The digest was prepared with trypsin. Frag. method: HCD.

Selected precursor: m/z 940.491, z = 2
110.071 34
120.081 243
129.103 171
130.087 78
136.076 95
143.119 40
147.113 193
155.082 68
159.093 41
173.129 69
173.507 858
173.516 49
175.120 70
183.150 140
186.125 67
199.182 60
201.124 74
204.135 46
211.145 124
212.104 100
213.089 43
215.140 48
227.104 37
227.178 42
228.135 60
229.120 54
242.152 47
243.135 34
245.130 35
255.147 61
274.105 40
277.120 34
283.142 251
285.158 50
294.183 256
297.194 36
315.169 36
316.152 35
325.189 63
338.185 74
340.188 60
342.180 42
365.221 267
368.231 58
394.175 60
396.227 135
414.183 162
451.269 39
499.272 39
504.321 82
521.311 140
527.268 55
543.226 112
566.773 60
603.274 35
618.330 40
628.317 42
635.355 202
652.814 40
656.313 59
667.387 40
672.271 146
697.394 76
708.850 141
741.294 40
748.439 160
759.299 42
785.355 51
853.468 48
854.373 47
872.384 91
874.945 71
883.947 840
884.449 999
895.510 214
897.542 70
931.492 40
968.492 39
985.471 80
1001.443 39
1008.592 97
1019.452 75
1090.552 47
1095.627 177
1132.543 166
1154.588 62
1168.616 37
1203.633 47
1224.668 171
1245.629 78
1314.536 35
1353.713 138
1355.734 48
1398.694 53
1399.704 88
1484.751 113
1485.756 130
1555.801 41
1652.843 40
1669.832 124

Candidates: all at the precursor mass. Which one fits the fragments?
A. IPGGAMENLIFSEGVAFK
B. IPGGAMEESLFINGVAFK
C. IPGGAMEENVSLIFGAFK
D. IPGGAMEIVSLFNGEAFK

Select B (IPGGAMEESLFINGVAFK).

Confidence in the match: 99%
Peaks accounted for:
* 120.081 = F immonium
* 129.103 = y1-H2O
* 130.087 = y1-NH3
* 147.113 = y1
* 155.082 = internal PG
* 173.129 = internal SL-CO
* 183.150 = a2
* 201.124 = internal SL
* 211.145 = b2
* 212.104 = internal PGG
* 228.135 = internal IN
* 283.142 = internal PGGA
* 285.158 = internal ING
* 294.183 = y2
* 297.194 = a4
* 325.189 = b4
* 342.180 = internal NGVA
* 365.221 = y3
* 368.231 = a5
* 396.227 = b5
* 414.183 = internal PGGAM
* 499.272 = a6
* 521.311 = y5
* 527.268 = b6
* 543.226 = internal PGGAME
* 618.330 = y6-NH3
* 628.317 = a7
* 635.355 = y6
* 656.313 = b7
* 748.439 = y7
* 785.355 = b8
* 854.373 = b9-H2O
* 872.384 = b9
* 874.945 = y17-H2O 2+
* 883.947 = y17 2+
* 884.449 = y17 2+ isotope
* 895.510 = y8
* 931.492 = precursor-H2O 2+
* 985.471 = b10
* 1008.592 = y9
* 1095.627 = y10
* 1132.543 = b11
* 1224.668 = y11
* 1245.629 = b12
* 1353.713 = y12
* 1484.751 = y13
* 1485.756 = y13 isotope
* 1555.801 = y14
* 1669.832 = y16